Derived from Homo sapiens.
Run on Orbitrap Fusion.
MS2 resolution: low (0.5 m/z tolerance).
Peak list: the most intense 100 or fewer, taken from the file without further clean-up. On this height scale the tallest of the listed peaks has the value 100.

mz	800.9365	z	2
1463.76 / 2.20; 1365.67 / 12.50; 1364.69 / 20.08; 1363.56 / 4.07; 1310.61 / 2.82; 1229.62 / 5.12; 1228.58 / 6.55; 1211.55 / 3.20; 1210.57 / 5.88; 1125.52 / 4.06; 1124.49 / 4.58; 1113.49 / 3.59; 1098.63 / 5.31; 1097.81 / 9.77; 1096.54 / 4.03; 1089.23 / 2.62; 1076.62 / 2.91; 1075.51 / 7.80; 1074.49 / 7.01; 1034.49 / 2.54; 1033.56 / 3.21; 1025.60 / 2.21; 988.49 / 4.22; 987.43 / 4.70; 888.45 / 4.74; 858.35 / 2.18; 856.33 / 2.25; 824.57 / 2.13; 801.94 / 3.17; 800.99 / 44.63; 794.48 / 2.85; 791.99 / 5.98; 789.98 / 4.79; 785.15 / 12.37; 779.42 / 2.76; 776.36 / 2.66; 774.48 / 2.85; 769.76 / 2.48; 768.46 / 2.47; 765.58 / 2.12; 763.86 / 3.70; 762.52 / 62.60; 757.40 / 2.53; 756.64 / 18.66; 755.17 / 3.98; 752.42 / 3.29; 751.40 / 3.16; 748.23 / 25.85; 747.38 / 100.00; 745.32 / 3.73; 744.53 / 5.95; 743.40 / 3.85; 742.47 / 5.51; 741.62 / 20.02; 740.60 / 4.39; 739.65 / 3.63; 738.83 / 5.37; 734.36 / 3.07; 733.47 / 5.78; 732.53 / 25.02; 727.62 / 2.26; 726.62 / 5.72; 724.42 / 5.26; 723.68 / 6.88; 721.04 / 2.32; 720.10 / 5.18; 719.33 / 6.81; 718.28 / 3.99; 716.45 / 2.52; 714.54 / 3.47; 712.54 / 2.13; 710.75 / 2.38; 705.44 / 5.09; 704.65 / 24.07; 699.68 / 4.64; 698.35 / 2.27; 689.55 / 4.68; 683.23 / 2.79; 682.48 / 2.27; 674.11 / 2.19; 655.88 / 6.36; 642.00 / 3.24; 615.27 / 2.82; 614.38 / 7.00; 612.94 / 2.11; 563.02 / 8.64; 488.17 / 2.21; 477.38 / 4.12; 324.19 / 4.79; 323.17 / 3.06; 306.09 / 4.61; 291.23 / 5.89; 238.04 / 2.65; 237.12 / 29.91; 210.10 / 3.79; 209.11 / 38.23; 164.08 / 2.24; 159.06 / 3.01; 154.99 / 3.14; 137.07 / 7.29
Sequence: HVK[+8.0142]DEQIEHWK[+8.0142]K[+8.0142] [firm, 99%]
Elemental formula: C53[13C]18H109N15[15N]6O20
Theoretical neutral mass: 1599.8584 Da
Mass error: +0.0 ppm
Protein: Lysine-specific histone demethylase 1A (KDM1A, O60341)
Location: 422-433
Taxon: Homo sapiens
Precursor neutral mass: 1599.858 Da
Residues whose order the peaks leave open: E5-I7
Fragment assignments: y1 154.99; y2 291.23; y3 477.38; y4 614.38; y8 1113.49; y9 1228.58; y10 1364.69; y11 1463.76; y11^2+ 732.53; b2 237.12; b4 488.17; b7 858.35; b8 987.43; b9 1124.49; b9^2+ 563.02; b10 1310.61; y1-H2O 137.07; y9-H2O 1210.57; a2 209.11; imm. W 159.06; y4 13C 615.27; b9 13C 1125.52; y9 13C 1229.62; y10 13C 1365.67